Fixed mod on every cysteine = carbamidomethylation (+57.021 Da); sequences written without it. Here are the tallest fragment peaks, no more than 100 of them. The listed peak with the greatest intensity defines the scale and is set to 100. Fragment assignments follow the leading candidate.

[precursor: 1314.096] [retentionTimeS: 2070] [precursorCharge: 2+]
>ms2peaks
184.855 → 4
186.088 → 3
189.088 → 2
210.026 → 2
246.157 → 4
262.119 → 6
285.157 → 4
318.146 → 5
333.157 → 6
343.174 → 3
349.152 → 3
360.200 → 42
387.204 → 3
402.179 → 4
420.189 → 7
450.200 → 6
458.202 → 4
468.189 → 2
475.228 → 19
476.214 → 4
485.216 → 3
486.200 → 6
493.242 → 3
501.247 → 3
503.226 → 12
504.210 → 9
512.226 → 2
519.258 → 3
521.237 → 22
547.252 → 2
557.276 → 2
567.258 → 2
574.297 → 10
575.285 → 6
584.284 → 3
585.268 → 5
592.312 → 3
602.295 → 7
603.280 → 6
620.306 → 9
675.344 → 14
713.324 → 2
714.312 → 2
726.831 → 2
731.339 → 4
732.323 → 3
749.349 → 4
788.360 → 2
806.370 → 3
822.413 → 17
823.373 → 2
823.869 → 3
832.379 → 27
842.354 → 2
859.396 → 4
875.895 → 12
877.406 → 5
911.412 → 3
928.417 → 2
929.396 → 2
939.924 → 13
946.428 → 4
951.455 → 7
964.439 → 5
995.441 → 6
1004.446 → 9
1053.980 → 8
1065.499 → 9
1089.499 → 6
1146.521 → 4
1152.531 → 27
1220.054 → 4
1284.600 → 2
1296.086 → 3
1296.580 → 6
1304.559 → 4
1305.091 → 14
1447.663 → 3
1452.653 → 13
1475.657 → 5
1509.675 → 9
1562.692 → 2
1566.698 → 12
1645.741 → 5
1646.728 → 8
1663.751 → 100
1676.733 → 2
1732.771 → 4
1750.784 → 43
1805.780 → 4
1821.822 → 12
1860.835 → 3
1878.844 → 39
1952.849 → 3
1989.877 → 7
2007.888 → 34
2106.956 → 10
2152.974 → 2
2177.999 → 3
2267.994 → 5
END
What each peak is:
- 186.088: internal NA
- 189.088: b2
- 246.157: y2
- 262.119: internal FN
- 285.157: internal NAV
- 318.146: b3-H2O
- 333.157: internal FNA
- 343.174: y3-NH3
- 349.152: internal SFN
- 360.200: y3
- 420.189: internal SFNA
- 450.200: b4
- 458.202: y4-NH3
- 475.228: y4
- 493.242: a5
- 503.226: b5-H2O
- 504.210: b5-NH3
- 512.226: internal PGGHY
- 521.237: b5
- 574.297: y5
- 592.312: a6
- 602.295: b6-H2O
- 603.280: b6-NH3
- 620.306: b6
- 675.344: y6
- 726.831: y12^2+
- 731.339: b7-H2O
- 732.323: b7-NH3
- 749.349: b7
- 788.360: b8-H2O
- 806.370: b8
- 822.413: y7
- 823.373: y15-H2O^2+
- 823.869: y15-NH3^2+
- 832.379: y15^2+
- 859.396: b9-H2O
- 875.895: y16^2+
- 877.406: b9
- 911.412: y17^2+
- 939.924: y18^2+
- 946.428: b10-H2O
- 951.455: y8
- 964.439: b10
- 995.441: y19-H2O^2+
- 1004.446: y19^2+
- 1053.980: y20^2+
- 1065.499: y9
- 1089.499: y21^2+
- 1146.521: y22^2+
- 1152.531: y10
- 1220.054: y23^2+
- 1305.091: p-H2O^2+
- 1447.663: a15
- 1452.653: y12
- 1475.657: b15
- 1509.675: y13
- 1562.692: b16
- 1566.698: y14
- 1645.741: y15-H2O
- 1646.728: y15-NH3
- 1663.751: y15
- 1676.733: b17
- 1732.771: y16-H2O
- 1750.784: y16
- 1805.780: b18
- 1821.822: y17
- 1860.835: y18-H2O
- 1878.844: y18
- 1952.849: b19
- 1989.877: y19-H2O
- 2007.888: y19
- 2106.956: y20
- 2152.974: b21
- 2177.999: y21
- 2267.994: b22
Peptide: TSFNAVEGASPGGHYSNEFTVDNAR
Match confidence: confident
Mods: none
Molecular formula: C112H163N33O41
Matched intensity: 90%
Cleavages seen: 21 of 24
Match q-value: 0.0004
Source protein: Short chain amide porin (NITINOP_2921, A0A0S4KUZ2)
Location: 54-78

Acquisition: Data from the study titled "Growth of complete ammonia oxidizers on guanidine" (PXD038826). The material is from Candidatus Nitrospira inopinata. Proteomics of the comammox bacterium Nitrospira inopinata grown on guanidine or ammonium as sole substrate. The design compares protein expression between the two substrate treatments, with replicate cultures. enzyme=trypsin. Fragmentation: HCD; instrument: Q Exactive HF.